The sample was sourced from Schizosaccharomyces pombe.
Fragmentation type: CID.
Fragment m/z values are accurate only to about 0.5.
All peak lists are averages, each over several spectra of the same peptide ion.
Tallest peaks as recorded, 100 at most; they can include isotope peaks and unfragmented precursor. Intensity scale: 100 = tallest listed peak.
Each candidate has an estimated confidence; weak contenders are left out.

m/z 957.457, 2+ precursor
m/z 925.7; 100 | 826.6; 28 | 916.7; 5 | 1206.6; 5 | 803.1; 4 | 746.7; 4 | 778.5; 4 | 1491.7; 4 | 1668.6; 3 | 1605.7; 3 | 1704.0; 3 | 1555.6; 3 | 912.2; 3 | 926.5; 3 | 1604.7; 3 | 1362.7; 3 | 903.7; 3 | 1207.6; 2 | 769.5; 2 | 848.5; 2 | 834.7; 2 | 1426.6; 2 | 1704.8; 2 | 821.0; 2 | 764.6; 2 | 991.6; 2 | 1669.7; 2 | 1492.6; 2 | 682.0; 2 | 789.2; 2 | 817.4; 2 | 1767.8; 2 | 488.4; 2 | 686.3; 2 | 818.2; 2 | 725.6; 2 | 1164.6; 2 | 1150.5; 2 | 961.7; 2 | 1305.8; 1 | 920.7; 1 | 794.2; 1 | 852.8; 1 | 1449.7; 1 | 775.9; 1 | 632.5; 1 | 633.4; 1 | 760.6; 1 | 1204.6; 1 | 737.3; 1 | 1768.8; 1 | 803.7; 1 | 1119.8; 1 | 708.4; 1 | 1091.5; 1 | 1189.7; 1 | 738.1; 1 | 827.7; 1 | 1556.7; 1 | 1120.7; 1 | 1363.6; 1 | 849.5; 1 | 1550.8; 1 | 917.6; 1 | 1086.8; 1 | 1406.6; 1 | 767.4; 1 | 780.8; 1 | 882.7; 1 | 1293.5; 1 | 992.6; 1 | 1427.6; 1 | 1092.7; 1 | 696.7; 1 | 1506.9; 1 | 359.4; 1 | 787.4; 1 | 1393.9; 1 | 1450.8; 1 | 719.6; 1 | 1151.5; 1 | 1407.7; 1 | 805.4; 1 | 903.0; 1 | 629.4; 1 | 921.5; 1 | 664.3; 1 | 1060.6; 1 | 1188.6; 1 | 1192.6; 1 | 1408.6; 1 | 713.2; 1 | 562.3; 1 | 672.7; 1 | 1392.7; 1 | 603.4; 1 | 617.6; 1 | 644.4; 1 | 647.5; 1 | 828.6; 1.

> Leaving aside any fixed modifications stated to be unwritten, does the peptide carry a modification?
Yes, list oxidation on M1.

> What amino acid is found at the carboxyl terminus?
Lysine (K)

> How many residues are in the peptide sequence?
Its length is 16 residues.

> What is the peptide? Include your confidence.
{"M(+15.99)DTTGWSQARFEEIVK": 0.99}

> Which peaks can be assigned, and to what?
y8 = 991.6, y10 = 1206.6, y14++ = 826.6, b12 = 1426.6, b13 = 1555.6, b13++ = 778.5, b14 = 1668.6, y8 isotope = 992.6, y10 isotope = 1207.6, b12 isotope = 1427.6, b13 isotope = 1556.7, b14 isotope = 1669.7

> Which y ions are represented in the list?
y8, y10 and y14.